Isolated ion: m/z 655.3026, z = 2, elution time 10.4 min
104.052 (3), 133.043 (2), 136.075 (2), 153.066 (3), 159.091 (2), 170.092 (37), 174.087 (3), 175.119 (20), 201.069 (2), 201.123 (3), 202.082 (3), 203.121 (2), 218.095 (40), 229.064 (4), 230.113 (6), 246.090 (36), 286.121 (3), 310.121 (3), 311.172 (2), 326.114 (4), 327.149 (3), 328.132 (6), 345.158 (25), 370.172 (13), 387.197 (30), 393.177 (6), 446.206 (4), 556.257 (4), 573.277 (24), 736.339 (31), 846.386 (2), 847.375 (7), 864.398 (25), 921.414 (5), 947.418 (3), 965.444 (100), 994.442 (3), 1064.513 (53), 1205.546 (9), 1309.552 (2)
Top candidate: NMVTQYWPDR (99%)
Modified residues: none
Elemental formula: C58H84N16O17S
Theoretical neutral mass: 1308.5921 Da
Explained intensity: 84%
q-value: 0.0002
Assignments:
mz,ion
104.052,immonium M
136.075,immonium Y
159.091,immonium W
175.119,y1
201.123,internal VT
218.095,a2
229.064,b2-NH3
230.113,internal TQ
246.090,b2
327.149,b3-H2O
328.132,b3-NH3
345.158,b3
370.172,y3-NH3
387.197,y3
393.177,internal TQY
446.206,b4
556.257,b5-H2O
573.277,y4
736.339,y5
846.386,y6-H2O
847.375,y6-NH3
864.398,y6
965.444,y7
1064.513,y8

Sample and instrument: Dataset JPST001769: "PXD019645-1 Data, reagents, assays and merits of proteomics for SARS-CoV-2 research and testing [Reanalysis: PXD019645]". Peptides were produced with trypsin as the protease. Measurements were performed with Orbitrap Fusion Lumos as the instrument.